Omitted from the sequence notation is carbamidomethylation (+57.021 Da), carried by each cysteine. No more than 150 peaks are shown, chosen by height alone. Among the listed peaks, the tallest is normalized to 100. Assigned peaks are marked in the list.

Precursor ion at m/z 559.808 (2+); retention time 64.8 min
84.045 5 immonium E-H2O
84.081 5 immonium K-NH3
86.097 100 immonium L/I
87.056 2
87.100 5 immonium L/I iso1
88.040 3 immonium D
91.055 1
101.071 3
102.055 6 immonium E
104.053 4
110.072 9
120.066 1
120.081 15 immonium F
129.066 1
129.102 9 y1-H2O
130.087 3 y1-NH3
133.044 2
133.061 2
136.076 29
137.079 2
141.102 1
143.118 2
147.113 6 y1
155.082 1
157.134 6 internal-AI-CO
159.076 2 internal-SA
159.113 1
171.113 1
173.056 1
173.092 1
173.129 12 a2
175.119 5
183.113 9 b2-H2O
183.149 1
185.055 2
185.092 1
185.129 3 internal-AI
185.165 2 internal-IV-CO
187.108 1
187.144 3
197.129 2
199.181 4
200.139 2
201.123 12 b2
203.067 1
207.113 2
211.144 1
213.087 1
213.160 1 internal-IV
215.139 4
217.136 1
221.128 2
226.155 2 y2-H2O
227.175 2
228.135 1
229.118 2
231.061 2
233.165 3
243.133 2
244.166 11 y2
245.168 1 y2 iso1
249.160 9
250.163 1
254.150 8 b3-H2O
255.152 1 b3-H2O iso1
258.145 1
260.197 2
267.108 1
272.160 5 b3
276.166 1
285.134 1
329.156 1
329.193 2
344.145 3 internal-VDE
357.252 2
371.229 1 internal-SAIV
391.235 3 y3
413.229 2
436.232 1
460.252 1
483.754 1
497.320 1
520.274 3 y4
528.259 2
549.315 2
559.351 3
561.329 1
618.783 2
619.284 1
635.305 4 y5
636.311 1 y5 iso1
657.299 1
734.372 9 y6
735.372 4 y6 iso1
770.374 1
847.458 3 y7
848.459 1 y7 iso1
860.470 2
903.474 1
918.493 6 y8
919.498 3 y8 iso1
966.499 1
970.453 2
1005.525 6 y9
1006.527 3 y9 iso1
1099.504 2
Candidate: ISAIVDEFPK [0.99]
Elemental formula: C52H83N11O16; Theoretical neutral mass: 1117.6019 Da; Matched intensity: 64%; Bonds covered: 9 of 9; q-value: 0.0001; Taxon: Giardia intestinalis; Measured neutral mass: 1117.601 Da; Residues the ladder does not order: none
Probably co-isolated: YIDDIETFHEAELEDHTR (4+), giving y1 175.119 | y2 276.166 | y5 657.299 | y6 770.374 | y8 970.453 | y9 1099.504

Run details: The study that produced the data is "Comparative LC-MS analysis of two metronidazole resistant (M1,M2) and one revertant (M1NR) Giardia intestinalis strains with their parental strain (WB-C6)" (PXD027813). Biological source: Giardia lamblia ATCC 50803. Experimental condition: material: trophozoite cells; medium: TYI-S-33; strain: WB-C6; genotype: parental, metronidazole sensitive. Proteins were cut into peptides with trypsin. Which instrument and fragmentation? Q Exactive Plus and HCD.